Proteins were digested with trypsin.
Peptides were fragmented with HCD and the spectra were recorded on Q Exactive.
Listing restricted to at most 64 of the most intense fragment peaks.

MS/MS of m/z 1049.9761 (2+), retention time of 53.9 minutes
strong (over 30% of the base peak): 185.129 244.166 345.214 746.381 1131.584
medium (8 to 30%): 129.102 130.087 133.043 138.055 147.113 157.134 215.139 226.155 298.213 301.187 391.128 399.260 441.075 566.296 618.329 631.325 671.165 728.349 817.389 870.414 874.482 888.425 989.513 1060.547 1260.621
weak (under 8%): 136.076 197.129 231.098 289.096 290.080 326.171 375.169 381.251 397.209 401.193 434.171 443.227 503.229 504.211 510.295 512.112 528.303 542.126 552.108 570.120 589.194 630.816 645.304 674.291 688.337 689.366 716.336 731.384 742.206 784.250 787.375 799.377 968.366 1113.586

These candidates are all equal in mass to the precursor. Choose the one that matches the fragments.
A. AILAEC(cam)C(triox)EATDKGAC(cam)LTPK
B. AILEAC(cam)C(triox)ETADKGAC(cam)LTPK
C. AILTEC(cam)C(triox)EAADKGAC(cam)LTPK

Best fit: C

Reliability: good
Peak identities: y1 147.113, y2 244.166, y3 345.214, y5 618.329, y6 689.366, y7 746.381, y8 874.482, y9 989.513, y10 1060.547, y11 1131.584, y11++ 566.296, y12 1260.621, y12++ 630.816, b2 185.129, b3 298.213, b4 399.260, b5 528.303, b6 688.337, b8 968.366, y1-H2O 129.102, y1-NH3 130.087, y2-H2O 226.155, b4-H2O 381.251, b5-H2O 510.295, a2 157.134, int LT-H2O 197.129, int LT 215.139, int TE 231.098, int GAC(cam) 289.096, int EC(cam) 290.080, int C(cam)LT 375.169, int TEC(cam) 391.128, int EC(cam)C(triox) 441.075, int LTEC(cam) 504.211, int C(cam)C(triox)EA 512.112, int TEC(cam)C(triox) 542.126, int EC(cam)C(triox)E 570.120, imm C(cam) 133.043